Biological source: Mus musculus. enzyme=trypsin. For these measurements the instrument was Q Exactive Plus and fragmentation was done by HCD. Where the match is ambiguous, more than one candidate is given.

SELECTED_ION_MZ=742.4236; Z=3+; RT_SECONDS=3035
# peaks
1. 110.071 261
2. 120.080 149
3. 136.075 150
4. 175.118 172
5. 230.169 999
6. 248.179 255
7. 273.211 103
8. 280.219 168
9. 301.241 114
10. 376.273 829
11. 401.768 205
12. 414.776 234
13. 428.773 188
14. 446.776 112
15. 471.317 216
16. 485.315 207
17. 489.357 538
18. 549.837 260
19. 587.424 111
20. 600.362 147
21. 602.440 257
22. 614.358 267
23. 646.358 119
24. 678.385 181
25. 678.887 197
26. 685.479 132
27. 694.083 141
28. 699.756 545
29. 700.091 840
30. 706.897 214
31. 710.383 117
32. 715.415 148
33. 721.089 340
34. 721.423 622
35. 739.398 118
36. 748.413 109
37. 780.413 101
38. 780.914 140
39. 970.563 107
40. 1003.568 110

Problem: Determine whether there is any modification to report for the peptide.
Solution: Yes. On the peptide: a TMT 6/10/11-plex tag on the N-terminus, a TMT 6/10/11-plex tag on K1, oxidation on M2, oxidation on M9 and a TMT 6/10/11-plex tag on K12.

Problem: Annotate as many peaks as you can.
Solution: [(376.273, "y1"), (489.357, "y2"), (602.440, "y3"), (587.424, "b1"), (646.358, "b6^2+"), (710.383, "b7^2+"), (685.479, "y4-64"), (721.089, "p-64^3+"), (230.169, "whole tag"), (721.423, "p-64^3+ isotope")]

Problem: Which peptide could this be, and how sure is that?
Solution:
1. (+229.16)-K(+229.16)M(+15.99)WLEEQGM(+15.99)ILK(+229.16): very strong